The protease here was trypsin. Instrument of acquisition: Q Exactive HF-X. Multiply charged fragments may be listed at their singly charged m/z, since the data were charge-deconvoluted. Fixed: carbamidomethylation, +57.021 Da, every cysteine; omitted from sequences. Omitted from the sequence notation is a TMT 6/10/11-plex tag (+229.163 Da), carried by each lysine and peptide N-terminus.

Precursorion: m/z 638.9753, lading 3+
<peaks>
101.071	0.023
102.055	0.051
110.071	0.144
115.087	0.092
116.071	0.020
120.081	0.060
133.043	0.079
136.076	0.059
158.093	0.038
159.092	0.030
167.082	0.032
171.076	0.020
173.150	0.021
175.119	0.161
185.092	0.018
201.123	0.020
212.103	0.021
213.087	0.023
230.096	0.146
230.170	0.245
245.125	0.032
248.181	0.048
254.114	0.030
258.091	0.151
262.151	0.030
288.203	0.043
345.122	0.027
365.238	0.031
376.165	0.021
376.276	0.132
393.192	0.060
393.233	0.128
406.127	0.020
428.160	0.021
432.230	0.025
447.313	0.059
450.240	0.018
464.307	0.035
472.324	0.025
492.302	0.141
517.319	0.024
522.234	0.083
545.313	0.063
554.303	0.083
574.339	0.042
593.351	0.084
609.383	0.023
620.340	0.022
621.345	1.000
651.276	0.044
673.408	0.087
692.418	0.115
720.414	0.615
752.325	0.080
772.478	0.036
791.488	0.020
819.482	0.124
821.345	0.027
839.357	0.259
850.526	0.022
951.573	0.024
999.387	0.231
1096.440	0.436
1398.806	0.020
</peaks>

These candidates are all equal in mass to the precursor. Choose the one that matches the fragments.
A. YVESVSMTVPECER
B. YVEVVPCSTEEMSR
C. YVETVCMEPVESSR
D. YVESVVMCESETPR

The answer is B. A count of matched b and y ions gives 4 for A, 14 for B, 5 for C and 4 for D.

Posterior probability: 0.99
What each peak is: imm. E = 102.06; imm. C(cam) = 133.04; imm. Y = 136.08; y1-NH3 = 158.09; y1 = 175.12; int PC-CO = 230.10; tag ion = 230.17; y2-NH3 = 245.13; int PC = 258.09; y2 = 262.15; int PCS = 345.12; a1 = 365.24; y3-NH3 = 376.17; y3 = 393.19; b1 = 393.23; a2 = 464.31; b2 = 492.30; y4 = 522.23; a3 = 593.35; b3 = 621.35; y5 = 651.28; a4 = 692.42; b4 = 720.41; y6 = 752.33; a5 = 791.49; b5 = 819.48; y7-H2O = 821.35; y7 = 839.36; y8 = 999.39; y9 = 1096.44